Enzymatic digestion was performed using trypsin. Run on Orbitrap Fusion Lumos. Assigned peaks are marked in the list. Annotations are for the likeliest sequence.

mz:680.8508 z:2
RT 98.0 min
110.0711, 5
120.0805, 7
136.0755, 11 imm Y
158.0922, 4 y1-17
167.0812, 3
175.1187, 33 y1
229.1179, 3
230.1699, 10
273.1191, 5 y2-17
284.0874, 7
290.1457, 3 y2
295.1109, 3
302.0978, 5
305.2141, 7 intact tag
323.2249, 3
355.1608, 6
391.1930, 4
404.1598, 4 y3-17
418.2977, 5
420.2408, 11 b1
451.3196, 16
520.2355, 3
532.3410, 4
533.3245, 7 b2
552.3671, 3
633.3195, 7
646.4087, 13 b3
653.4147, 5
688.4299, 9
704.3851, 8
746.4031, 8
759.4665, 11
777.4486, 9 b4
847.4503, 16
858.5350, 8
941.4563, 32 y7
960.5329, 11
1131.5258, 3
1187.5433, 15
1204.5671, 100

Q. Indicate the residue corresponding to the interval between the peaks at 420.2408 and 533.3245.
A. Difference 113.0837, in line with leucine or isoleucine (L/I) (residue mass 113.0841).

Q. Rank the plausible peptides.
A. (tmtpro)-DILMYMDR (prob. 0.99)
Looks chimeric with: (tmtpro)-QVVGAVIDEGLTTK(tmtpro) (3+, m/z 680.07): y1 = 451.3196; b2 = 532.3410; y2 = 552.3671; y3 = 653.4147; b4 = 688.4299; b5 = 759.4665; b6 = 858.5350